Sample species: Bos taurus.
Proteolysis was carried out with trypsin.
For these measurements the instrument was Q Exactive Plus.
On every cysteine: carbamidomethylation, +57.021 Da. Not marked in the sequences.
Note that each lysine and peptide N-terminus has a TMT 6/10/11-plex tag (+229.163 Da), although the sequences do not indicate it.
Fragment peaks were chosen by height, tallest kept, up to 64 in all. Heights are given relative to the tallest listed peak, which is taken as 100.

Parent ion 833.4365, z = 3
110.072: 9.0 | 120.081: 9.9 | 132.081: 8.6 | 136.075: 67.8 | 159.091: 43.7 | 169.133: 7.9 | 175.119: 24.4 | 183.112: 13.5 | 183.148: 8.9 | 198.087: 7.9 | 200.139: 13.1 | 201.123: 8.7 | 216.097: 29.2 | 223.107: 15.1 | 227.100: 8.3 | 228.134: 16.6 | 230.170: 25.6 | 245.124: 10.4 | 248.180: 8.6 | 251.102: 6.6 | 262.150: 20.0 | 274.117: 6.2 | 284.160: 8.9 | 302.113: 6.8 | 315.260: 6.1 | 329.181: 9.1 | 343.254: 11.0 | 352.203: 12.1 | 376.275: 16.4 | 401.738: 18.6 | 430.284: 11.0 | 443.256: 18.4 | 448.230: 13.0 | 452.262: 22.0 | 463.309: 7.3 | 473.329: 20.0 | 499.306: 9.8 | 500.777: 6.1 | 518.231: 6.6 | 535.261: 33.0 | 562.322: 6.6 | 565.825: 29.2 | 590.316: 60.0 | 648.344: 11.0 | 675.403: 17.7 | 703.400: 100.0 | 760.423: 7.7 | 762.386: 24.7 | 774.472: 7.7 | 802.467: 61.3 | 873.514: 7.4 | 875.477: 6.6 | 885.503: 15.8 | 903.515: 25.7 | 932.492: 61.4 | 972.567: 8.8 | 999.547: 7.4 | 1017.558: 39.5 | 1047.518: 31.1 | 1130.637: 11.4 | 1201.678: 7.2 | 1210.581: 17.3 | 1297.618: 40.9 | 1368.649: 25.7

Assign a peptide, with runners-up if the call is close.
  LSCLVTNLASYDGLNISWSR, 99%

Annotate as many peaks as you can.
703.400: b4+ | 136.075: imm(Y) | 932.492: y8+ | 802.467: b5+ | 590.316: b3+ | 159.091: imm(W) | 1297.618: y11+ | 1017.558: b7+ | 535.261: y4+ | 1047.518: y9+ | 216.097: int(TN) | 903.515: b6+ | 1368.649: y12+ | 230.170: whole tag | 762.386: y6+ | 175.119: y1+ | 262.150: y2+ | 675.403: a4+ | 1210.581: y10+ | 228.134: int(NL) | 885.503: b6-H2O+ | 223.107: int(SY-CO) | 183.112: int(VT-H2O) | 200.139: int(NL-CO) | 448.230: y3+ | 1130.637: b8+ | 430.284: b2+ | 648.344: y5+ | 343.254: b1+ | 245.124: y2-NH3+ | 329.181: int(TNL) | 201.123: int(VT) | 198.087: int(TN-H2O) | 774.472: a5+ | 999.547: b7-H2O+ | 1201.678: b9+ | 251.102: int(SY) | 518.231: y4-NH3+ | 562.322: a3+ | 875.477: y7+ | 274.117: int(SW) | 315.260: a1+

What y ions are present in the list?
y1, y2, y3, y4, y5, y6, y7, y8, y9, y10, y11 and y12.

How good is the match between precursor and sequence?
The calculated m/z equals 833.4352; accordingly, the error equals +1.5 ppm.

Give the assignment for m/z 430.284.
What appears at m/z 430.284 is b2+, namely the first 2 residues (LS), charge 1+.